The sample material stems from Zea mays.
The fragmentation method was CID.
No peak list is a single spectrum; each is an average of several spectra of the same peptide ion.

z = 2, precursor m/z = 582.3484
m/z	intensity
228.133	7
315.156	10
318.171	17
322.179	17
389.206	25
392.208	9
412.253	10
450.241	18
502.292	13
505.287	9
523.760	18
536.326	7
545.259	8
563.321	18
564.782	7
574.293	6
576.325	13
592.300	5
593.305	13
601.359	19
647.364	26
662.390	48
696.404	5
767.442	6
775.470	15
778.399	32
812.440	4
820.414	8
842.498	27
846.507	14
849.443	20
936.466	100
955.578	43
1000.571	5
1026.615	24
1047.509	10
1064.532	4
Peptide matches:
#1 HALGAIVIANGK: confident
Monoisotopic mass: 1162.6822 Da
Intensity explained: 47%
Bond coverage: 8 of 11
Order not fixed by the main ion series: G4-A5, N10-K12
Fragment annotation:
318.171  y3
389.206  y4
502.292  y5
601.359  y6
842.498  y9
955.578  y10
1026.615  y11
322.179  b3
450.241  b5
563.321  b6
662.390  b7
775.470  b8
846.507  b9